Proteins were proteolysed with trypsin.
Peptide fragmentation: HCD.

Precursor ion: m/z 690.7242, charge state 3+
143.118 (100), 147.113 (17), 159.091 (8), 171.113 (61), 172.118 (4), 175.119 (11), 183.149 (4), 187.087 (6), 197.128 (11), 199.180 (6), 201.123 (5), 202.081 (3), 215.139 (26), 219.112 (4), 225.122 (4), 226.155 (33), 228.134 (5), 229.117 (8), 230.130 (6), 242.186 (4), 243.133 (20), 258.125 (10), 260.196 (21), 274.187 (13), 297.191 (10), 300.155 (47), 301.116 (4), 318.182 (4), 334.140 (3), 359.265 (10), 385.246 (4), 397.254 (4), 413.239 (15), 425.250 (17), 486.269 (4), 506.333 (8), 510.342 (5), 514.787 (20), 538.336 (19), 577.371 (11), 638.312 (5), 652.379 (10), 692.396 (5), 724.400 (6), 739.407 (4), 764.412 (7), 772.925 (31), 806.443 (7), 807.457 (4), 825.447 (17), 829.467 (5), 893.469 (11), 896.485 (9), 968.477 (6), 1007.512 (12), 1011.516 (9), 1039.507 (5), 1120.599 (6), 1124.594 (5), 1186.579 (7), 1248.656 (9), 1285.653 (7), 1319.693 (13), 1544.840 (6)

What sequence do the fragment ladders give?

The precursor is at m/z 690.7242, its charge is 3+, and its neutral mass is 2069.151 Da.

y-ion ladder, read starting at the C-terminus, from H2O plus a proton (19.018):
y1 147.113: +128.095 = K
y2 260.196: +113.083 = L/I
y3 359.265: +99.069 = V
y4 506.333: +147.068 = F
y5 577.371: +71.038 = A
y6 692.396: +115.025 = D
y7 806.443: +114.047 = N
y8 893.469: +87.026 = S
y9 1007.512: +114.043 = N
y10 1120.599: +113.087 = L/I
y 1248.656: +128.057 = a gap consistent with Q, or A + G
y 1319.693: +71.037 = A
y 1544.840: +225.147 = a gap consistent with K + P
Remaining mass between the last y ion and MH+: 525.32 = residues left unassigned

Starting from a proton (1.007), the b series reads from the N-terminus:
b2 171.113: +170.106 = a gap consistent with A + V, or G + L/I
b3 300.155: +129.042 = E
b4 413.239: +113.084 = L/I

Between the cleavages of b 413.239 and y 1544.840, by the precursor mass: 113.09 = L/I

The steps fix {170.106}ELL{225.147}A{128.057}LNSNDAFVLK, where a mass stands for residues that they leave open. L stands for leucine or isoleucine, which have the same mass.

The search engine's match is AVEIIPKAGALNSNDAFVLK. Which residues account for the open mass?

170.106 = AV (calculated 170.106)
225.147 = PK (calculated 225.148)
128.057 = GA (calculated 128.059)
Total: 2069.152 Da calculated, 2069.151 Da from the precursor.

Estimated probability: 99%
Annotation:
ion	m/z
y1	147.11
y2	260.20
y3	359.27
y4	506.33
y5	577.37
y6	692.40
y7	806.44
y8	893.47
y9	1007.51
y10	1120.60
y12	1248.66
y13	1319.69
y14^2+	724.40
y15	1544.84
y15^2+	772.93
y16^2+	829.47
b2	171.11
b3	300.16
b4	413.24
y2-H2O	242.19
y15-NH3^2+	764.41
a2	143.12
a4	385.25
int(VE-CO)	201.12
int(NS)	202.08
int(EI-CO)	215.14
int(AF)	219.11
int(EI-H2O)	225.12
int(PK)	226.16
int(LN)	228.13
int(VE)	229.12
int(EI)	243.13
int(PKA)	297.19
int(NDA)	301.12
int(AFV)	318.18
int(DAF)	334.14
int(PKAGA)	425.25
int(PKAGAL)	538.34
b2 M+1	172.12